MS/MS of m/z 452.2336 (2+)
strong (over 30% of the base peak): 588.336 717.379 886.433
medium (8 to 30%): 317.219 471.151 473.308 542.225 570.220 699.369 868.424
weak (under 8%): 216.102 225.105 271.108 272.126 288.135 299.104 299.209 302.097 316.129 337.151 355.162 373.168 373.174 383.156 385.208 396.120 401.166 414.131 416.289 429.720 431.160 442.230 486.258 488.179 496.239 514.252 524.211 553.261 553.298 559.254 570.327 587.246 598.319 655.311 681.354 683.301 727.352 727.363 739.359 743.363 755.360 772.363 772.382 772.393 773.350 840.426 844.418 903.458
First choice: WEDGVLGK, secure, 99%
Modifications: none
Molecular formula: C41H62N10O13
Calculated monoisotopic mass: 902.4498 Da
Precursor mass error: +3.2 ppm
Matched intensity: 53%
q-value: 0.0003
From protein: Internal (Core) protein (A0A6M4B765)
Position in protein: 304-311
Neutral mass: 902.453 Da
Fragment matches:
272.126  int. DGV
288.135  a2
299.209  y3-H2O
302.097  int. EDG
316.129  b2
317.219  y3
385.208  int. DGVL
401.166  int. EDGV
416.289  y4
431.160  b3
473.308  y5
488.179  b4
559.254  a5
570.327  y6-H2O
587.246  b5
588.336  y6
699.369  y7-H2O
717.379  y7
903.458  precursor

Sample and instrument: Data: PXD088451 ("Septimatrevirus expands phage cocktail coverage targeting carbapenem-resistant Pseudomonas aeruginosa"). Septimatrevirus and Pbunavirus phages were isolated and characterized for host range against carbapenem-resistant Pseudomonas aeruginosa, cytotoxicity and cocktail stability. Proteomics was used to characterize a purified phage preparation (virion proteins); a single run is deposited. Digest: trypsin. Source instrument: timsTOF HT.